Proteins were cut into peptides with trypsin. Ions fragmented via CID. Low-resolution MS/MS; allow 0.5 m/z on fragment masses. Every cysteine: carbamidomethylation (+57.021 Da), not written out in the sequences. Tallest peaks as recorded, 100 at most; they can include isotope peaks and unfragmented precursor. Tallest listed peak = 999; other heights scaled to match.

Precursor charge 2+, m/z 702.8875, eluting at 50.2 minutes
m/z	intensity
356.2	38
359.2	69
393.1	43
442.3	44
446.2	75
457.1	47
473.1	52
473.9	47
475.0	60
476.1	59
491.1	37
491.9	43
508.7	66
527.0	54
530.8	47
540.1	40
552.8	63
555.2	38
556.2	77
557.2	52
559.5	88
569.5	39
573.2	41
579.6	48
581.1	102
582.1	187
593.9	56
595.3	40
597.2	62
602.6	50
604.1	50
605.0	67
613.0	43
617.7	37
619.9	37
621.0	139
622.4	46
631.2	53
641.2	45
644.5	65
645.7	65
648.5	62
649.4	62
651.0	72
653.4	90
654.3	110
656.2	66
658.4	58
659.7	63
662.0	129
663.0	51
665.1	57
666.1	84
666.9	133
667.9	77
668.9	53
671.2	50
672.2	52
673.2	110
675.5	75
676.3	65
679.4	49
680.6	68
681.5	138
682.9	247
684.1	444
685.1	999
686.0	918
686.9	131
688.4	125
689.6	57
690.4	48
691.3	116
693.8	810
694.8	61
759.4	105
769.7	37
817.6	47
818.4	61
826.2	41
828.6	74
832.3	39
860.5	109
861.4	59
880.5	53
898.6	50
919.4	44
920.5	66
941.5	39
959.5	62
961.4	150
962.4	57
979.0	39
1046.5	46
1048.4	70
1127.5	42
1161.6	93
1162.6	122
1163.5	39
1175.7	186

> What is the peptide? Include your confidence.
TQTLTTAEISALR
P(correct): 0.99

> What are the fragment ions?
359.2 [y_3], 446.2 [y_4], 559.5 [y_5], 688.4 [y_6], 693.8 [p-H2O++], 759.4 [y_7], 860.5 [y_8], 861.4 [y_8 isotope], 941.5 [b_9-H2O], 959.5 [b_9], 961.4 [y_9], 962.4 [y_9 isotope], 1046.5 [b_10], 1175.7 [y_11]

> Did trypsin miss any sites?
None present.

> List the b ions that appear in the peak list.
b9 and b10.